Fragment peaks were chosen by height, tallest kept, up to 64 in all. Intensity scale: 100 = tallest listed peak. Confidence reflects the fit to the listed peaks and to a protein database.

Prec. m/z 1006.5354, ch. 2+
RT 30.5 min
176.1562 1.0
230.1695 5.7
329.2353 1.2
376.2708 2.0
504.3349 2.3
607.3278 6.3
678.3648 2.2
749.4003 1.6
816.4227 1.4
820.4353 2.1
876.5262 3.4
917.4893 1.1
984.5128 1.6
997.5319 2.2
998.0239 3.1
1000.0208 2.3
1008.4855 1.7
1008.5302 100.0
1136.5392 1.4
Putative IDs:
1) [+229.1629]-VYDAAASNDSATLQK[+229.1629] | 99%
Mods: a TMT 6/10/11-plex tag on the N-terminus and a TMT 6/10/11-plex tag on K15
Calculated monoisotopic mass: 2011.0628 Da
Error: -3.2 ppm
Explained intensity: 24%
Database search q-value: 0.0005
Protein match: ANK_REP_REGION domain-containing protein (HaLaN_16855, A0A699ZLY7)
Interpreted peaks:
230.1695: whole tag
329.2353: b1
376.2708: y1
504.3349: y2
607.3278: b3
678.3648: b4
749.4003: b5
820.4353: b6
876.5262: y6
997.5319: precursor-H2O 2+
998.0239: precursor-NH3 2+
1136.5392: b9

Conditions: Recorded for this sample: organism: Haematococcus pluvialis; material: extracellular vesicles from culture medium; treatment: high light (350 µmol/m2/s) and sodium acetate (45 mM) stress; extract: exosome protein extraction kit, tryptic peptides; method: TMT labelling, HPLC fractionation, LC-MS/MS. The digesting enzyme was trypsin.